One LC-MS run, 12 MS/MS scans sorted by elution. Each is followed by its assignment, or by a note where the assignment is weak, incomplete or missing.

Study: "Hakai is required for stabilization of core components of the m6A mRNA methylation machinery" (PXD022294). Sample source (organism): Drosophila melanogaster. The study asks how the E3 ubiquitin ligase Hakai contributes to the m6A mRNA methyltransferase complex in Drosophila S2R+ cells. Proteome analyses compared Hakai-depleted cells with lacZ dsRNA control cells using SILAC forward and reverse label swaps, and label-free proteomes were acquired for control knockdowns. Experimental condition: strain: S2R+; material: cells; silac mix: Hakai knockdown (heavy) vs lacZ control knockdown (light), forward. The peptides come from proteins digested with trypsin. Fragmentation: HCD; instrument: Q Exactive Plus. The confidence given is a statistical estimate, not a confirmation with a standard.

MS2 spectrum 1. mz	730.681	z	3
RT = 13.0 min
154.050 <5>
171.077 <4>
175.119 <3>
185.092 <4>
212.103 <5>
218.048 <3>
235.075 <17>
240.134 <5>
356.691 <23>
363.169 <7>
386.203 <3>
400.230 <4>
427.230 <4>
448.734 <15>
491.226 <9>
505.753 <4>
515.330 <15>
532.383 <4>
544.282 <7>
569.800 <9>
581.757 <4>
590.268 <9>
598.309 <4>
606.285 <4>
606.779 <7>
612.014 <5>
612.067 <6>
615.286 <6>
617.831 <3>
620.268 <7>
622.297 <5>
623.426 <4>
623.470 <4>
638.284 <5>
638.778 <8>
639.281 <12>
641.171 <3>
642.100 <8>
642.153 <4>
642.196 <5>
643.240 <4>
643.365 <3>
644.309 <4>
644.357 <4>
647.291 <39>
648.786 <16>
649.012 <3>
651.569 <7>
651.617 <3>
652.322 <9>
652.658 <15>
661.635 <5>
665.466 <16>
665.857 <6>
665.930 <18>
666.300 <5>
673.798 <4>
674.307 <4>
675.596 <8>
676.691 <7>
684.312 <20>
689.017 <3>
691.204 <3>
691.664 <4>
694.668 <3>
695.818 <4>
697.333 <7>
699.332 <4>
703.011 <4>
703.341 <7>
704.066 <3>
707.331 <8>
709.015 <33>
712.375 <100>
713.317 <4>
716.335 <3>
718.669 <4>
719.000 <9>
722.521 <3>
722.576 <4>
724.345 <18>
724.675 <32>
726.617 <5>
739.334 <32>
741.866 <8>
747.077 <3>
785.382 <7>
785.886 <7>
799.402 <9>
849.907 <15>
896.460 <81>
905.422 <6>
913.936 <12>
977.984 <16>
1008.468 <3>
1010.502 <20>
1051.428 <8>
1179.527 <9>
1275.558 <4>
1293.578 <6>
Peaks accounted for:
  175.12 y1
  400.23 y3
  544.28 y5
  712.38 y7
  356.69 y7^2
  799.40 y8
  896.46 y9
  448.73 y9^2
  1010.50 y10
  505.75 y10^2
  569.80 y11^2
  741.87 y14^2
  785.38 y15^2
  849.91 y16^2
  913.94 y17^2
  977.98 y18^2
  652.32 y18^3
  235.08 b2
  363.17 b3
  491.23 b4
  620.27 b5
  1051.43 b9
  1179.53 b10
  590.27 b10^2
  1293.58 b11
  647.29 b11^2
  695.82 b12^2
  739.33 b13^2
  905.42 y17-17^2
  171.08 b2-64
  427.23 b4-64
  581.76 b10-17^2
  1275.56 b11-18
  638.28 b11-18^2
  638.78 b11-17^2
  709.02 precursor-64^3
  724.35 precursor-18^3
  724.68 precursor-17^3
  185.09 int PS
  212.10 int NP
  386.20 int KQE
  639.28 b11-17^2 isotope
  652.66 y18^3 isotope
  785.89 y15^2 isotope
What it could be:
  SM[+15.9949]KQESSQEKNPSPAGSPQR at M+1 | 99%
Intensity explained: 67%; Backbone bonds with an ion: 13 of 19; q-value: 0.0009; Protein match: Proline dehydrogenase 1, mitochondrial (slgA, Q04499)

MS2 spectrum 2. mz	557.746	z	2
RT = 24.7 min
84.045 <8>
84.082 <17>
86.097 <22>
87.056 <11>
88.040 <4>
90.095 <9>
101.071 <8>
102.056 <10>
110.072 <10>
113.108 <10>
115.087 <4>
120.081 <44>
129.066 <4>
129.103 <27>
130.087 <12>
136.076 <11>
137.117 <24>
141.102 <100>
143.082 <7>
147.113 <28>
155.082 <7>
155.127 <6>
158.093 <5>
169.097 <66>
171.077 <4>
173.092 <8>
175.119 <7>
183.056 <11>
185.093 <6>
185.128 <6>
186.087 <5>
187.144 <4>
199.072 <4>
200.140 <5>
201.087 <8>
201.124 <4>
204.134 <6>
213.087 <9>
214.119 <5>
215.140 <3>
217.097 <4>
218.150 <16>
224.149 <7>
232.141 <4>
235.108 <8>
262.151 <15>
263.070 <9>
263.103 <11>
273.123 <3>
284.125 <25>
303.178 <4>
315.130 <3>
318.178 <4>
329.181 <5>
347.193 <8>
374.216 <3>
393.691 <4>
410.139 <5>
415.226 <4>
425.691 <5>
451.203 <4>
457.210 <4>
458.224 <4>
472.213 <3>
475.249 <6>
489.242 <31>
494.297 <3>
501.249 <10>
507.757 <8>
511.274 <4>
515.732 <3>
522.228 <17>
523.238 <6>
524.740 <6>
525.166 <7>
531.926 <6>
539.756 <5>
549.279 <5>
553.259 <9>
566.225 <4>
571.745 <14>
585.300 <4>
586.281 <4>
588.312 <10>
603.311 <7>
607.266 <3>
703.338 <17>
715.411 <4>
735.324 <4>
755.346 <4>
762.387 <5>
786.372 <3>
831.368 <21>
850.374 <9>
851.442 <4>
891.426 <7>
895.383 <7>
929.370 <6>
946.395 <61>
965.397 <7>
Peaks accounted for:
  147.11 y1
  218.15 y2
  347.19 y3
  475.25 y4
  603.31 y5
  831.37 y6
  946.40 y7
  169.10 b2
  284.13 b3
  129.10 y1-18
  130.09 y1-17
  200.14 y2-18
  201.12 y2-17
  329.18 y3-18
  458.22 y4-17
  585.30 y5-18
  586.28 y5-17
  929.37 y7-17
  141.10 a2
  84.05 immonium E-18
  84.08 immonium K-17
  88.04 immonium D
  101.07 immonium Q
  102.06 immonium E
What it could be:
  [+26.0157]-AADC[+125.0477]QQEAK | 75%
  another sequence or form | 25%

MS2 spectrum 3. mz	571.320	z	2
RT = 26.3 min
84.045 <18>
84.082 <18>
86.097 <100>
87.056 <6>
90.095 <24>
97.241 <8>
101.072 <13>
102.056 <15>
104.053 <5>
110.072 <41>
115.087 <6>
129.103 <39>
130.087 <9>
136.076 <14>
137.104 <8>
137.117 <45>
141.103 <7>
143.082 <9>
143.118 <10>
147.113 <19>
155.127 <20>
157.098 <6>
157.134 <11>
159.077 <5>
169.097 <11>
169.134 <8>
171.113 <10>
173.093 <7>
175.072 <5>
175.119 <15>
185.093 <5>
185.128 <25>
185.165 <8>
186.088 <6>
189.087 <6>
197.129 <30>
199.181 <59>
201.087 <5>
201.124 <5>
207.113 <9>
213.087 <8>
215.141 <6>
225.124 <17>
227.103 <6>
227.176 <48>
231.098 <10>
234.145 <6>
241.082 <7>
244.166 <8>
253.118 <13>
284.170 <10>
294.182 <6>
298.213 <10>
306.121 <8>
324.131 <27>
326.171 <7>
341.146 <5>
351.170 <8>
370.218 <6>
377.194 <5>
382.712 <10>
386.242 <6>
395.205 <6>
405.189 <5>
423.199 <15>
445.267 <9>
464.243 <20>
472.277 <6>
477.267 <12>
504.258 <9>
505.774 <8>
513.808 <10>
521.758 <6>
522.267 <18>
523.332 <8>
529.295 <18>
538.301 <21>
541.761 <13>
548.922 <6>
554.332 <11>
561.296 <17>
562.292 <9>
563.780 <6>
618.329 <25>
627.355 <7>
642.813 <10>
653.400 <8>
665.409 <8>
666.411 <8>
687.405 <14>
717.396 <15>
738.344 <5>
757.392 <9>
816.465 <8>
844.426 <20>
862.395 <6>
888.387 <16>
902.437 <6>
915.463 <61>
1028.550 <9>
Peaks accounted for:
  155.13 y1
  370.22 y3
  757.39 y7
  844.43 y8
  915.46 y9
  1028.55 y10
  227.18 b2
  298.21 b3
  137.12 y1-18
  505.77 y10-18^2
  199.18 a2
  86.10 immonium L/I
  87.06 immonium N
What it could be:
  ILASNSSVNTK[+8.0142] | 99%
Intensity explained: 29%; Backbone bonds with an ion: 6 of 10; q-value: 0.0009

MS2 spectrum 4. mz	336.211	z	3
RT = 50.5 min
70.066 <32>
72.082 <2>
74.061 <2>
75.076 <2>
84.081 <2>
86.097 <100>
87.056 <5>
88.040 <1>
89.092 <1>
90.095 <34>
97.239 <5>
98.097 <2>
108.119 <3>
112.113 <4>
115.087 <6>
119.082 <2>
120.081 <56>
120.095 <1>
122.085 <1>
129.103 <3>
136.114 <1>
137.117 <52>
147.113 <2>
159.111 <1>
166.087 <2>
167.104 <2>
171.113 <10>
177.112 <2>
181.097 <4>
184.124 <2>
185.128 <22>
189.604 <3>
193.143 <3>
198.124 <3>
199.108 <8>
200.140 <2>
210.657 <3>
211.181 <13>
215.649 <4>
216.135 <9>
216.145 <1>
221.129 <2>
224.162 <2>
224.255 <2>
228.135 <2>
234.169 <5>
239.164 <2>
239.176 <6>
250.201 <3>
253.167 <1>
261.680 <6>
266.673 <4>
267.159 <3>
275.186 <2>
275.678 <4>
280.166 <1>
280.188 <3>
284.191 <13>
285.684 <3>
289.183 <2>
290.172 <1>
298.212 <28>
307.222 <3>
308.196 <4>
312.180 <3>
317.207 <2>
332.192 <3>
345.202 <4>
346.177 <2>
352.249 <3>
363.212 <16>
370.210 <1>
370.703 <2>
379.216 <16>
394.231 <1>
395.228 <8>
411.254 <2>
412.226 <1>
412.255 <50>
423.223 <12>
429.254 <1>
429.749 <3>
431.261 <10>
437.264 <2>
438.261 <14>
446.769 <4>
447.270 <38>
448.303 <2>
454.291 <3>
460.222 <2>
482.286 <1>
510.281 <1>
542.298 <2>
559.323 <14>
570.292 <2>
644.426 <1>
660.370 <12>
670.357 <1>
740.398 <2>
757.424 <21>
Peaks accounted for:
  185.13 y1
  298.21 y2
  412.26 y3
  559.32 y4
  280.17 y4^2
  660.37 y5
  757.42 y6
  379.22 y6^2
  447.27 y7^2
  250.20 b2
  448.30 b4
  395.23 y3-17
  542.30 y4-17
  740.40 y6-17
  370.21 y6-18^2
  370.70 y6-17^2
  438.26 y7-18^2
  215.65 b4-18^2
  289.18 b5-18^2
  171.11 int PT-28
  181.10 int PT-18
  199.11 int PT
  200.14 int NI-28
  228.14 int NI
  234.17 int K[+8.0142]P
  346.18 int PTF
  460.22 int PTFN
  482.29 int K[+8.0142]PTF
  70.07 immonium P
  74.06 immonium T
  86.10 immonium L/I
  87.06 immonium N
  120.08 immonium F
What it could be:
  IK[+8.0142]PTFNIR[+10.0083] | 99%
Intensity explained: 61%; Backbone bonds with an ion: 7 of 7; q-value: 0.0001; Protein match: LD07162p (vig, Q9V426)

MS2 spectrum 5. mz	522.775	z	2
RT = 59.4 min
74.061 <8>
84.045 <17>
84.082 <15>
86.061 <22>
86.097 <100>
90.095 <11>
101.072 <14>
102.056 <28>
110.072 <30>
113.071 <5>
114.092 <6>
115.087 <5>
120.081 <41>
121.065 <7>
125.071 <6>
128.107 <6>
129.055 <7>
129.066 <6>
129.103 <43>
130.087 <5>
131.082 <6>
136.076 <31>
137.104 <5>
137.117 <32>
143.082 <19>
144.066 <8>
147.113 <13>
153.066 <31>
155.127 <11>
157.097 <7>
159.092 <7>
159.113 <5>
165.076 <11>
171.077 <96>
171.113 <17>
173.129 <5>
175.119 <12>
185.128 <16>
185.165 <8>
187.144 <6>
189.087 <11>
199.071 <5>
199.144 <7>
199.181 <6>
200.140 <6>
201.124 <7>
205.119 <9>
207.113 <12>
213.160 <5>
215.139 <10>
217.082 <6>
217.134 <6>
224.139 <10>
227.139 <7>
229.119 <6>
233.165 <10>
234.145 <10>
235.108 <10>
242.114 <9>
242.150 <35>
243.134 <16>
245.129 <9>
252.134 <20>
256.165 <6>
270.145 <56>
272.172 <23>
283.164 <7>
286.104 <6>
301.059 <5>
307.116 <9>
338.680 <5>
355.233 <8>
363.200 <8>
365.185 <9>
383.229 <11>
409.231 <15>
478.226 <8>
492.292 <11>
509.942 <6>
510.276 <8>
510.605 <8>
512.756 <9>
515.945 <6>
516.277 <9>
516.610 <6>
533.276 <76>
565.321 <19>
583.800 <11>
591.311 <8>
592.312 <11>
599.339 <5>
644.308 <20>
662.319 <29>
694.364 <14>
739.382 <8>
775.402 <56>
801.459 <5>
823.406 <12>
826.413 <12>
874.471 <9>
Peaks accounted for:
  147.11 y1
  234.15 y2
  365.19 y3
  533.28 y5
  662.32 y6
  775.40 y7
  874.47 y8
  171.08 b2
  270.15 b3
  383.23 b4
  129.10 y1-18
  130.09 y1-17
  644.31 y6-18
  153.07 b2-18
  252.13 b3-18
  591.31 b6-18
  86.06 a1
  143.08 a2
  242.15 a3
  355.23 a4
  157.10 int GV
  185.17 int VL-28
  213.16 int VL
  215.14 int LE-28
  243.13 int LE
  84.05 immonium E-18
  84.08 immonium K-17
  86.10 immonium L/I
  102.06 immonium E
What it could be:
  [+42.0106]-AGVLEPAMSK | 80%
  another sequence or form | 20%

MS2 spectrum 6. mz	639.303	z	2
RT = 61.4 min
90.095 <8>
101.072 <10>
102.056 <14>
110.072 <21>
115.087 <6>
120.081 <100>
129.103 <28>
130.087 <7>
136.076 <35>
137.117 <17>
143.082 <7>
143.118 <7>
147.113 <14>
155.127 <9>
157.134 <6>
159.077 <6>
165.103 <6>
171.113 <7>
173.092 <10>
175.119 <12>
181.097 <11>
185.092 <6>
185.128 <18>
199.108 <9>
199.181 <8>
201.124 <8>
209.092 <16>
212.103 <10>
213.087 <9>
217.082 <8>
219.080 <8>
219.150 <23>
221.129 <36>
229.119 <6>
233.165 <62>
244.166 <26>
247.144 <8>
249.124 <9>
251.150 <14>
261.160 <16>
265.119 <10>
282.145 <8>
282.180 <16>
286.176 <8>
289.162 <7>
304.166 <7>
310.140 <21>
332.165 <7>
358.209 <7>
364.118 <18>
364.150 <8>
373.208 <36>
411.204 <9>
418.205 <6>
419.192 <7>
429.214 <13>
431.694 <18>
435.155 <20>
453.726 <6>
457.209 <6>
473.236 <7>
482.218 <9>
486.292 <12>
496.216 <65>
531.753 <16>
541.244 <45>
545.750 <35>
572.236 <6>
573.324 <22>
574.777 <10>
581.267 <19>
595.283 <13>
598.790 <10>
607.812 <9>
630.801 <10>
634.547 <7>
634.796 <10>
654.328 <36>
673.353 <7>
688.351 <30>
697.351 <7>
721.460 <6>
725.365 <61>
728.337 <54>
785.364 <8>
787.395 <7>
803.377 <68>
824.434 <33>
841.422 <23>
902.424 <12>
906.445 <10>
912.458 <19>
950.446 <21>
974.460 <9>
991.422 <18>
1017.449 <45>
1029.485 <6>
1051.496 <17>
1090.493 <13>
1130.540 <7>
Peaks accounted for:
  147.11 y1
  244.17 y2
  358.21 y3
  473.24 y4
  673.35 y6
  787.40 y7
  902.42 y8
  1017.45 y9
  1130.54 y10
  261.16 b2
  129.10 y1-18
  130.09 y1-17
  233.17 a2
  120.08 immonium F
What it could be:
  FLDN[+0.9840]NSIDNPK | 90%
Intensity explained: 20%; Backbone bonds with an ion: 9 of 10; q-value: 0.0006; Protein match: Complex I assembly factor Egm, mitochondrial (Egm, Q5U117)

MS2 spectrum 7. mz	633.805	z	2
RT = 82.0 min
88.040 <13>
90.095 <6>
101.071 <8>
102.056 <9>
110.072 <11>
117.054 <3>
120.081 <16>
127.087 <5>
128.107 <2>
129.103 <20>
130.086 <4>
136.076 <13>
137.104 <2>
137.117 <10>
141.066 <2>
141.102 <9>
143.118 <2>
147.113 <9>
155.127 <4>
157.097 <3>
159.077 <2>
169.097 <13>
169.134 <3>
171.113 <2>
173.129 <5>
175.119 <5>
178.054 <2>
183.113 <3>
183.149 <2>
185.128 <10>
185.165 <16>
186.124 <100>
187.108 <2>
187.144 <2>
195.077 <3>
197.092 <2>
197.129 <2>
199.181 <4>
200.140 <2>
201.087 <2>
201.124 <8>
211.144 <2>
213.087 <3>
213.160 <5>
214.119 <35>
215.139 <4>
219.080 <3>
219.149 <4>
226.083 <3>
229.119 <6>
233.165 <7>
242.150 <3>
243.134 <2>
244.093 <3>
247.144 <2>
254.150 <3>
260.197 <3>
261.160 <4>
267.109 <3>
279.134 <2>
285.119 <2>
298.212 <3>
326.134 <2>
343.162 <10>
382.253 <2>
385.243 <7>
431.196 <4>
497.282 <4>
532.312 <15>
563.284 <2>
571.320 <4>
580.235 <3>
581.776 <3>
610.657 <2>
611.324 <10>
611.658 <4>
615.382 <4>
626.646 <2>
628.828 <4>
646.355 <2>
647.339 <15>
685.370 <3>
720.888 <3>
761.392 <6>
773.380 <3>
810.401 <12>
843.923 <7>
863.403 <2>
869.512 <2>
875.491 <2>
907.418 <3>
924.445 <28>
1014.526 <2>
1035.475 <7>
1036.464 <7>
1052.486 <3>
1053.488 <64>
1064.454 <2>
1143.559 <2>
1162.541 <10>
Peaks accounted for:
  185.13 y1
  298.21 y2
  385.24 y3
  532.31 y4
  647.34 y5
  810.40 y6
  924.45 y7
  1053.49 y8
  214.12 b2
  343.16 b3
  907.42 y7-17
  1035.48 y8-18
  1036.46 y8-17
  197.09 b2-17
  326.13 b3-17
  186.12 a2
  173.13 int SL-28
  183.11 int SL-18
  201.12 int SL
  226.08 int EN-18
  229.12 int VE
  244.09 int EN
  88.04 immonium D
  102.06 immonium E
  120.08 immonium F
  136.08 immonium Y
What it could be:
  NVENYDFSLR[+10.0083] | 99%
Intensity explained: 56%; Backbone bonds with an ion: 8 of 9; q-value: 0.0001; Protein match: Phosphorylated adapter RNA export protein (Phax, Q8SYG4)

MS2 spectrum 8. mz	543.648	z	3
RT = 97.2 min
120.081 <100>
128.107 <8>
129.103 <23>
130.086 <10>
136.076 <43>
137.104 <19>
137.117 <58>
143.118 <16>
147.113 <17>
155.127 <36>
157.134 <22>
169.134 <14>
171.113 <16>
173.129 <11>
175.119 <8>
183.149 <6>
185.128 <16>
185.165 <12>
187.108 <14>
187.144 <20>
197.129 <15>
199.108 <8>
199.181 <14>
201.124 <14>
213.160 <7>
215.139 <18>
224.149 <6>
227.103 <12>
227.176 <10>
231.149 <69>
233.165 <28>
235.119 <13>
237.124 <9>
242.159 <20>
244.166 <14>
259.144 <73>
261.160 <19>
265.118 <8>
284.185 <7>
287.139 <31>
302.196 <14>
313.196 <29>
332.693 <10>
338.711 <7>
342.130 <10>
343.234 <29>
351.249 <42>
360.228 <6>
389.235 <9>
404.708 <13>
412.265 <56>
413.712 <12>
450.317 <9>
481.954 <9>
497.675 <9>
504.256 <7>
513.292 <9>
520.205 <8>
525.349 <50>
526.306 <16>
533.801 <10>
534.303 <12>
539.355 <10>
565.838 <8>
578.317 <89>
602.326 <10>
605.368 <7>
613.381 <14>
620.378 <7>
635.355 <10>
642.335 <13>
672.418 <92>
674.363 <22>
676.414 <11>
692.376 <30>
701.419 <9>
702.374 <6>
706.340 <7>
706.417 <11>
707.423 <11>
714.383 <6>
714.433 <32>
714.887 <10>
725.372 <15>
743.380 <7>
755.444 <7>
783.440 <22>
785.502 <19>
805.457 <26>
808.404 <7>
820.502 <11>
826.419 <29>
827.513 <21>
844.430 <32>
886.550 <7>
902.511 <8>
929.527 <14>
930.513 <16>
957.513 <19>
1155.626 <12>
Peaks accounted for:
  155.13 y1
  242.16 y2
  313.20 y3
  412.27 y4
  525.35 y5
  672.42 y6
  785.50 y7
  886.55 y8
  513.29 b4
  642.34 b5
  743.38 b6
  844.43 b7
  957.51 b8
  137.12 y1-18
  224.15 y2-18
  725.37 b6-18
  826.42 b7-18
  413.71 b7-18^2
  360.23 int FIV
  120.08 immonium F
  136.08 immonium Y
What it could be:
  K[+8.0142]VNYETTLFIVASK[+8.0142] | 99%
Intensity explained: 34%; Backbone bonds with an ion: 10 of 13; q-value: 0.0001; Protein match: Glucose-6-phosphate isomerase (Pgi, P52029)

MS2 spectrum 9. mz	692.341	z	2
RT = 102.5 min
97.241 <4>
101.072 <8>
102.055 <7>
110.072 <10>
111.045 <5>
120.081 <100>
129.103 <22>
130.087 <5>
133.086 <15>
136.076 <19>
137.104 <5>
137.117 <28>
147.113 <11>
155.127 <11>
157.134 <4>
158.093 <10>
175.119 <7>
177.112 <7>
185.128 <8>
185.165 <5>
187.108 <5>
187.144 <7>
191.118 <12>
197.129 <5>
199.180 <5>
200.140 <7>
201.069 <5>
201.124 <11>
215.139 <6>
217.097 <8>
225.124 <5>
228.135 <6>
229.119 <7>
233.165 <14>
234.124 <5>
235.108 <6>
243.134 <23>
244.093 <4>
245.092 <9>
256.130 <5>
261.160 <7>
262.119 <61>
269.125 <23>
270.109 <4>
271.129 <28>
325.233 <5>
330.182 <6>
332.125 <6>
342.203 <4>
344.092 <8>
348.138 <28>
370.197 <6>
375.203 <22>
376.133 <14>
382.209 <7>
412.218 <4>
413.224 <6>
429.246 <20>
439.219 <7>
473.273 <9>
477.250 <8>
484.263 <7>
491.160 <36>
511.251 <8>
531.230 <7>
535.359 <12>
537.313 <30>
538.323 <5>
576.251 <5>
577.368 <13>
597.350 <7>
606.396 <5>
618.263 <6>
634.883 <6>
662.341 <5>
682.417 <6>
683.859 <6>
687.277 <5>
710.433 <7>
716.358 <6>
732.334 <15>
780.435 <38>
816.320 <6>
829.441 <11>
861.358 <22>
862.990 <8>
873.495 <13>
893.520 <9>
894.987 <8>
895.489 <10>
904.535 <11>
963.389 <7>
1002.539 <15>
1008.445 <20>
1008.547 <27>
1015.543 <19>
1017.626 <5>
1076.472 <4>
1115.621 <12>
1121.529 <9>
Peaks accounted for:
  155.13 y1
  325.23 y3
  537.31 y5
  780.44 y8
  893.52 y9
  1008.55 y10
  376.13 b2
  491.16 b3
  137.12 y1-18
  382.21 y8-17^2
  348.14 a2
  120.08 immonium F
What it could be:
  FC[+125.0477]DISGVPDAVK[+8.0142] | 99%
Intensity explained: 28%; Backbone bonds with an ion: 6 of 11; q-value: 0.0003; Protein match: Tudor and KH domain-containing protein homolog (papi, Q9VQ91)

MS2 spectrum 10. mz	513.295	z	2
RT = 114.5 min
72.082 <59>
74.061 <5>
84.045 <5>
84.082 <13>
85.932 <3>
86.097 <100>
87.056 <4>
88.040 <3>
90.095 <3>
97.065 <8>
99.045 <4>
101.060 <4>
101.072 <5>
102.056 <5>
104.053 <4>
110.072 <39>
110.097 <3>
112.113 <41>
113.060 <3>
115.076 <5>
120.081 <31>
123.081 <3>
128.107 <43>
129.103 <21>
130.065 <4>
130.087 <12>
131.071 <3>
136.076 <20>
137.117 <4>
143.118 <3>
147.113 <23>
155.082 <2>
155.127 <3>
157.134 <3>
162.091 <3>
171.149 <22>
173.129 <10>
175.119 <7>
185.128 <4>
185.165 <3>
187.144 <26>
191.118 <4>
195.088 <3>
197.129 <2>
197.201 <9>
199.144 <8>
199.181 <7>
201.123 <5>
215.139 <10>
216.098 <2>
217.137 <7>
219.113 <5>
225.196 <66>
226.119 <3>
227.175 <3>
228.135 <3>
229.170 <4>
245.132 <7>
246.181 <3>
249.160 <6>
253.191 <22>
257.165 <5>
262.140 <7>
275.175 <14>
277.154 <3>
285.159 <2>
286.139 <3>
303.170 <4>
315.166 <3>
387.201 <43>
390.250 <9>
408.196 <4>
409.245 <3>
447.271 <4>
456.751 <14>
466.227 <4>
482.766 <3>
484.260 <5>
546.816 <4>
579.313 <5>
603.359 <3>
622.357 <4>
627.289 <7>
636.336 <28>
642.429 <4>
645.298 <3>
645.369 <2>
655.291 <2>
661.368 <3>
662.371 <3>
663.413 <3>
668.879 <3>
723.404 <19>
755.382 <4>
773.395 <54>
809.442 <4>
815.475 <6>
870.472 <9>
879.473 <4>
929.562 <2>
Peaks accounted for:
  147.11 y1
  262.14 y2
  466.23 y4
  579.31 y5
  636.34 y6
  773.40 y7
  387.20 y7^2
  253.19 b2
  390.25 b3
  447.27 b4
  879.47 b8
  129.10 y1-18
  130.09 y1-17
  755.38 y7-18
  112.11 a1
  225.20 a2
  195.09 int HG
  228.14 int GLG
  84.08 immonium K-17
  86.10 immonium L/I
  88.04 immonium D
  110.07 immonium H
  120.08 immonium F
What it could be:
  [+26.0157]-ILHGLGFDK | 50%
  another sequence or form | 50%

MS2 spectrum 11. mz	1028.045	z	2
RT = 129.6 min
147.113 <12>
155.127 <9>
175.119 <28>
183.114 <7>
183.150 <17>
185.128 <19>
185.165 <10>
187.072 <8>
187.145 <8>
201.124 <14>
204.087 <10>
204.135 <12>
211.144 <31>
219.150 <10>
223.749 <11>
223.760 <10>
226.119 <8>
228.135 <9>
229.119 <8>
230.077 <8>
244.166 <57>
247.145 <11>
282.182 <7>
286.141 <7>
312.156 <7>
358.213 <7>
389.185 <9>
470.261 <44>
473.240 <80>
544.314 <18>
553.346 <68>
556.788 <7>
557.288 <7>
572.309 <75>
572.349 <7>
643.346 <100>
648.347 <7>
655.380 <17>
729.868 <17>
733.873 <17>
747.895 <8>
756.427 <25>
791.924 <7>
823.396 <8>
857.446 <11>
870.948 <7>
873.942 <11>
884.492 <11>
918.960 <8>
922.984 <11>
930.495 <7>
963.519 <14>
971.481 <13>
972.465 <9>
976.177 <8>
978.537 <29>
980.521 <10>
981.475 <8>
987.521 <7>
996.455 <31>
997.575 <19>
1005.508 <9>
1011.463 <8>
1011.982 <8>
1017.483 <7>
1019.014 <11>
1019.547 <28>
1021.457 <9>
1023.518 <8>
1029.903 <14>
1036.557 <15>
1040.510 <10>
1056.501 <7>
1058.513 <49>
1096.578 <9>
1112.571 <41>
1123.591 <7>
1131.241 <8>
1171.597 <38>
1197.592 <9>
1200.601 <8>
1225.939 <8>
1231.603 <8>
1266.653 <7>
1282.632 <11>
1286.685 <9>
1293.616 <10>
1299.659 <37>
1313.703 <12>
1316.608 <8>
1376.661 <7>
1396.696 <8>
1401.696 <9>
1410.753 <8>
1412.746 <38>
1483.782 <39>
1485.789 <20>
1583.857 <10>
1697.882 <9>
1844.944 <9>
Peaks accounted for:
  147.11 y1
  244.17 y2
  470.26 y4
  655.38 y6
  857.45 y8
  971.48 y9
  1058.51 y10
  1171.60 y11
  1299.66 y12
  1412.75 y13
  1483.78 y14
  791.92 y15^2
  1697.88 y16
  1844.94 y17
  922.98 y17^2
  211.14 b2
  358.21 b3
  473.24 b4
  572.31 b5
  643.35 b6
  756.43 b7
  884.49 b8
  997.58 b9
  1040.51 y10-18
  1282.63 y12-17
  733.87 y14-17^2
  183.15 a2
  544.31 a5
  183.11 int LS-18
  185.13 int AL
  201.12 int LS
  286.14 int DVA
What it could be:
  [+26.0157]-LAFDVALQLSNSDGKPEPK | 90%
Intensity explained: 52%; Backbone bonds with an ion: 14 of 18; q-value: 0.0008; Protein match: Maternal protein exuperantia (exu, P28750)

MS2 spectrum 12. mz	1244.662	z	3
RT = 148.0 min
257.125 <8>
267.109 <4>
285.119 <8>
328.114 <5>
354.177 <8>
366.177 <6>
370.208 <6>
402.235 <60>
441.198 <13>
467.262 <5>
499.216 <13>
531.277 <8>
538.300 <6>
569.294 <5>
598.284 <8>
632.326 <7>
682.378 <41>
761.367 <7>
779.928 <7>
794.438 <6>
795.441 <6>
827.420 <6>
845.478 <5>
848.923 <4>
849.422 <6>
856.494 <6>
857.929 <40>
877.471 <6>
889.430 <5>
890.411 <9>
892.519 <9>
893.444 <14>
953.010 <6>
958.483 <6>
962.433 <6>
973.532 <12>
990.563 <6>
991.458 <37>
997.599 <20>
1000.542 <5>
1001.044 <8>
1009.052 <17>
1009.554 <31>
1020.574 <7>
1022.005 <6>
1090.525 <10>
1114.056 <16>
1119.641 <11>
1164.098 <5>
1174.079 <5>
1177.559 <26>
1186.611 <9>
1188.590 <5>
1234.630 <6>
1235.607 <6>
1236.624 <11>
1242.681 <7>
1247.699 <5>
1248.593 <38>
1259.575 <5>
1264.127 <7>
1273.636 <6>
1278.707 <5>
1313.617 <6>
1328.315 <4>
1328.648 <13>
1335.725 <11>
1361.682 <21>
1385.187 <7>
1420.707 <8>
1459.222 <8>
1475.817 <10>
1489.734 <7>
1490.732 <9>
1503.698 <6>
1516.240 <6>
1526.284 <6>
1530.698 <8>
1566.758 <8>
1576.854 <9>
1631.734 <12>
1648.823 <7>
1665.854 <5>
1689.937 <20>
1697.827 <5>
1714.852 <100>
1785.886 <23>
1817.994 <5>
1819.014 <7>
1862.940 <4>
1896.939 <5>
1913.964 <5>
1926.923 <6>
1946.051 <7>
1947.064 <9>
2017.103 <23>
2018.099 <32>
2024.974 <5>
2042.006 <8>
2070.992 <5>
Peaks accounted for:
  402.24 y4
  531.28 y5
  632.33 y6
  761.37 y7
  890.41 y8
  991.46 y9
  1090.53 y10
  1177.56 y11
  1248.59 y12
  1361.68 y13
  1489.73 y14
  1714.85 y16
  857.93 y16^2
  1785.89 y17
  893.44 y17^2
  2042.01 y19
  569.29 b5
  682.38 b6
  892.52 b8
  1020.57 b9
  1119.64 b10
  1247.70 b11
  1475.82 b13
  1576.85 b14
  1689.94 b15
  845.48 b15^2
  1817.99 b16
  1946.05 b17
  973.53 b17^2
  2017.10 b18
  1009.05 b18^2
  1697.83 y16-17
  848.92 y16-18^2
  849.42 y16-17^2
  2024.97 y19-17
  779.93 b14-18^2
  1000.54 b18-17^2
  257.13 int QQ
  328.11 int PDD
  354.18 int PQQ
  370.21 int IQQ
  441.20 int LPDD
  467.26 int PQQL
  538.30 int PQQLA
  1001.04 b18-17^2 isotope
  1009.55 b18^2 isotope
  1490.73 y14 isotope
  1947.06 b17 isotope
  2018.10 b18 isotope
What it could be:
  KLPDDIPIQVQDLTIQQAPQQLASVTEETEPGTK at M+1 | 90%
Intensity explained: 68%; Backbone bonds with an ion: 23 of 33; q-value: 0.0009; Protein match: GH21176p (Hyccin, Q7K1C5)